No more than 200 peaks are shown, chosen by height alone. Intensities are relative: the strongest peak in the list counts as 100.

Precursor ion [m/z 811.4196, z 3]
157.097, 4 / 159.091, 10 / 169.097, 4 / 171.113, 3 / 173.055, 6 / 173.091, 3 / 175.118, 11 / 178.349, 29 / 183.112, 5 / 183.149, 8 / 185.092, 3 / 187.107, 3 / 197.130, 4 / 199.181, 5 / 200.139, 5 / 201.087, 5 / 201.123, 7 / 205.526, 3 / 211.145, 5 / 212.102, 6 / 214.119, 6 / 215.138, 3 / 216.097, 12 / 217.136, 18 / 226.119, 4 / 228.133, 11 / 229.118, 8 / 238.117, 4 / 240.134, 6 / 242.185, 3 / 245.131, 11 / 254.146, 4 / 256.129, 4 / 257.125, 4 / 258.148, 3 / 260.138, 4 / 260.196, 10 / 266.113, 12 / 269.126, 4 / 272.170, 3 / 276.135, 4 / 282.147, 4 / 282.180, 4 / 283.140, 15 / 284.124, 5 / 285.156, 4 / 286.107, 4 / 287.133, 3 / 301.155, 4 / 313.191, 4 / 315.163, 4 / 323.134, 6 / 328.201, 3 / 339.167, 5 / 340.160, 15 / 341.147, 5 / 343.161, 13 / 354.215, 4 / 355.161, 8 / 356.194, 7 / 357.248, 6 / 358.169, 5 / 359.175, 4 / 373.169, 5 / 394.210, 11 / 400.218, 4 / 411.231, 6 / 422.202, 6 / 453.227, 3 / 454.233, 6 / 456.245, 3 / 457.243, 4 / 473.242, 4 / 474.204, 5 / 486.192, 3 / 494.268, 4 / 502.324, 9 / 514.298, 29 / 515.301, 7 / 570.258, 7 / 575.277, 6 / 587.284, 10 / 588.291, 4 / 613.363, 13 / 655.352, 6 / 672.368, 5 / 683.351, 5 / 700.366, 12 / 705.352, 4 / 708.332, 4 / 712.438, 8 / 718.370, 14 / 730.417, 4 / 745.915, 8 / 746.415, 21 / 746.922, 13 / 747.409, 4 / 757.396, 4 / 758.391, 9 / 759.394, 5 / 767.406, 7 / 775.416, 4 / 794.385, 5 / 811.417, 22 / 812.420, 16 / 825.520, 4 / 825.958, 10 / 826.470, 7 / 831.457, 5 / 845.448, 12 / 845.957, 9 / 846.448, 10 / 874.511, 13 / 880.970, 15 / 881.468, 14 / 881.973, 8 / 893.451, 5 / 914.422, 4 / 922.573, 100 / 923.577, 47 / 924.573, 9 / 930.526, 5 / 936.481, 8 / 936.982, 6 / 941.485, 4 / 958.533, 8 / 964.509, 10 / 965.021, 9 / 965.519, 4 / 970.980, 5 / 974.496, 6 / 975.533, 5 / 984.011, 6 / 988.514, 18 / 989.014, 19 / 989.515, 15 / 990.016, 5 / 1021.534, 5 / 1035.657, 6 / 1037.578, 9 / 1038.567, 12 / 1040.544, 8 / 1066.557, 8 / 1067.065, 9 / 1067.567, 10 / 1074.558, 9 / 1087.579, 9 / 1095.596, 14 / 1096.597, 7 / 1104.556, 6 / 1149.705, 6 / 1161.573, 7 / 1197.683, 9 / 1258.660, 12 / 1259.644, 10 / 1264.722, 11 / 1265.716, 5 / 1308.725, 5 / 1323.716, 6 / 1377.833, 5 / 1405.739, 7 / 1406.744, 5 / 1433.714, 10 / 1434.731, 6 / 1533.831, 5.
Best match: [Carbamyl]-EKGVSQAGVQFYHDLIDELIK
Reliability: low
Alternatives: EK[Carbamyl]GVSQAGVQFYHDLIDELIK (very low)
Precursor neutral mass: 2431.237 Da
Annotation for the leading candidate: b1 at 173.06, int AGV at 228.13, y2-H2O at 242.19, int QAG at 257.13, y2 at 260.20, int SQA-H2O at 269.13, b2-H2O at 283.14, b2-NH3 at 284.12, int GVQ at 285.16, int SQA at 287.13, b2 at 301.16, b3-H2O at 340.16, b3-NH3 at 341.15, int QAGV at 356.19, b3 at 358.17, b4 at 457.24, y4 at 502.32, y6-H2O at 712.44, y12-H2O^2 at 758.39, y12^2 at 767.41, precursor^3 at 811.42, y7-H2O at 825.52, y14^2 at 845.45, y14^2+i at 845.96, y15^2 at 880.97, y15^2+i at 881.47, y15^2+2i at 881.97, y16-NH3^2 at 936.48, y16-NH3^2+i at 936.98, y8 at 958.53, y17^2 at 988.51, y17^2+i at 989.01, y17^2+2i at 989.52, y17^2+3i at 990.02, y19^2 at 1066.56, y19^2+i at 1067.07, y19^2+2i at 1067.57, y9 at 1095.60, y9+i at 1096.60, y10 at 1258.66, y11 at 1405.74, y11+i at 1406.74

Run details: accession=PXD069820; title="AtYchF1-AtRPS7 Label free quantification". Derived from Arabidopsis thaliana. Recorded for this sample: material: whole seedlings; time: 11 days old. The peptides come from proteins digested with trypsin. Fragment spectra were generated by HCD and measured on Orbitrap Fusion Lumos.